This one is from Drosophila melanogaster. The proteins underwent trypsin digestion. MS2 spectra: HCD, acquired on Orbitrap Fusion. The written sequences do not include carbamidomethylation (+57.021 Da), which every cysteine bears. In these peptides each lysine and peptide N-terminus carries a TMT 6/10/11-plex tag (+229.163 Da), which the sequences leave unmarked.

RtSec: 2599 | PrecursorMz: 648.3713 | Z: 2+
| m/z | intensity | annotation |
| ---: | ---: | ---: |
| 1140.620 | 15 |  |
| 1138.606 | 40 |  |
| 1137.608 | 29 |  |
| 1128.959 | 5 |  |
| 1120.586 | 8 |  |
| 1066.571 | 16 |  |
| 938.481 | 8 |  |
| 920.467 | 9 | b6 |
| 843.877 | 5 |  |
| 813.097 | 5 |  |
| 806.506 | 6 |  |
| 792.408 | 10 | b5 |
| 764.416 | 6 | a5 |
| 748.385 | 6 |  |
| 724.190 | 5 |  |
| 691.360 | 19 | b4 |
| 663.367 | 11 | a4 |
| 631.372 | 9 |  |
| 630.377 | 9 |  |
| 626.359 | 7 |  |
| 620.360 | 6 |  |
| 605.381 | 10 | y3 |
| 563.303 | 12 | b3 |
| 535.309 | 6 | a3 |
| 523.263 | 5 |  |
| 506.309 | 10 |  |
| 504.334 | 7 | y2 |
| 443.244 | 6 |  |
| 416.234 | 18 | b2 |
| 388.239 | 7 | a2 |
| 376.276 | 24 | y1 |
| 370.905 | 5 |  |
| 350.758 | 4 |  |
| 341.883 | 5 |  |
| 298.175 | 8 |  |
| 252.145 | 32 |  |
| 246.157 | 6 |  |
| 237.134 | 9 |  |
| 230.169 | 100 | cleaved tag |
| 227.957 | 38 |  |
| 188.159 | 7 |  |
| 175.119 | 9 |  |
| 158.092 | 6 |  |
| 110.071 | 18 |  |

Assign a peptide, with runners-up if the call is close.
GEFQTQK
Reliability: firm, 98%

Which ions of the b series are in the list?
b2, b3, b4, b5 and b6.